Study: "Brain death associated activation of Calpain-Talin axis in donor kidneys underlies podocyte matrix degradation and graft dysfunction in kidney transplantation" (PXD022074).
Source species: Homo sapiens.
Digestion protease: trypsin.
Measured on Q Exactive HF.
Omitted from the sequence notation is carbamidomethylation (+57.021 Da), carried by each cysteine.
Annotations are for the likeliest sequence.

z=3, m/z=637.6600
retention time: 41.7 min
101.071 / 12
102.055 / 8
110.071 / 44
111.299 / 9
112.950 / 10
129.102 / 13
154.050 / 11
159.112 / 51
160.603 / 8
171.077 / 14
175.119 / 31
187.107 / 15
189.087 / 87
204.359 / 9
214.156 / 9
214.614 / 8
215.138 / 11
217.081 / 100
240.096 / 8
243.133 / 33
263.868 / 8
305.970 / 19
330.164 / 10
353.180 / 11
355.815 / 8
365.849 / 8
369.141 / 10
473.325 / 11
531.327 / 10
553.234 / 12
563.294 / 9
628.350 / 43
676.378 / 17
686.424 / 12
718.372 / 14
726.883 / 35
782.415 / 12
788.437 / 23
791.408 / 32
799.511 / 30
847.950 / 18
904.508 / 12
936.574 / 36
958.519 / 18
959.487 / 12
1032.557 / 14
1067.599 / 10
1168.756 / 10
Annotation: immonium Q = 101.071, immonium E = 102.055, immonium H = 110.071, y1-H2O = 129.102, a2 = 189.087, internal-EL-CO = 215.138, b2 = 217.081, internal-EL = 243.133, b3 = 330.164, y4 = 473.325, y6 = 686.424, y12-NH3 2+ = 718.372, y12 2+ = 726.883, y13-H2O 2+ = 782.415, y13 2+ = 791.408, y7 = 799.511, y14 2+ = 847.950, y8 = 936.574, y9 = 1067.599
Sequences that fit:
#1 SELEEQQMHLNVGLRK - 90%
Mods: none
Elemental formula: C80H135N25O27S
Theoretical neutral mass: 1909.9680 Da
Bonds covered: 8 of 15
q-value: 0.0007
Source protein: Cytoplasmic dynein 1 heavy chain 1 (DYNC1H1, Q14204)
Location: 3192-3207
Organism: Homo sapiens